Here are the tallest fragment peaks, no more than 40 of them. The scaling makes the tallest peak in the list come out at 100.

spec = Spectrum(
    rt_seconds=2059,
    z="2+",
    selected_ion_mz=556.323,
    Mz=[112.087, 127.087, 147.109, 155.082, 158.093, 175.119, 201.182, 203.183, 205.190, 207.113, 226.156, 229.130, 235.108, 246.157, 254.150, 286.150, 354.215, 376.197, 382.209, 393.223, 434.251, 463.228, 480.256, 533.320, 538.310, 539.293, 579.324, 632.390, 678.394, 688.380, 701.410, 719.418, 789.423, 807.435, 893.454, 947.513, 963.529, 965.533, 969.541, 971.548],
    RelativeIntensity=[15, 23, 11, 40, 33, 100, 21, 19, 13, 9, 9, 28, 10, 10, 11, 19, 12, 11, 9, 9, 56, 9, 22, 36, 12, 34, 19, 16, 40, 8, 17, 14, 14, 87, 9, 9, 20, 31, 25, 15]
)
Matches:
* (+304.21)-EVVSFAR, 99%
Modifications: an iTRAQ 8-plex tag on the N-terminus
Theoretical neutral mass: 1110.6340 Da
Share of listed intensity explained: 50%
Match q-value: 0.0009
Protein: Glutathione peroxidase (GPX8, A0A8C2PB71)
Species: Capra hircus
Precursor neutral mass: 1110.631 Da
Fragment matches:
175.119	y1
246.157	y2
393.223	y3
480.256	y4
579.324	y5
678.394	y6
434.251	b1
533.320	b2
632.390	b3
719.418	b4
158.093	y1-NH3
229.130	y2-NH3
376.197	y3-NH3
463.228	y4-NH3
701.410	b4-H2O
207.113	int(SF-CO)
235.108	int(SF)
112.087	immonium R-NH3

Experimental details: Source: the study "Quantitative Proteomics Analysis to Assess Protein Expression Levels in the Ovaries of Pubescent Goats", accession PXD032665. Material from Capra hircus was analysed. Sample details: strain: Anhui white goat; material: ovary; itraq mix: prepubertal and pubertal ovaries. The peptides result from digestion with trypsin. Instrument = Q Exactive HF.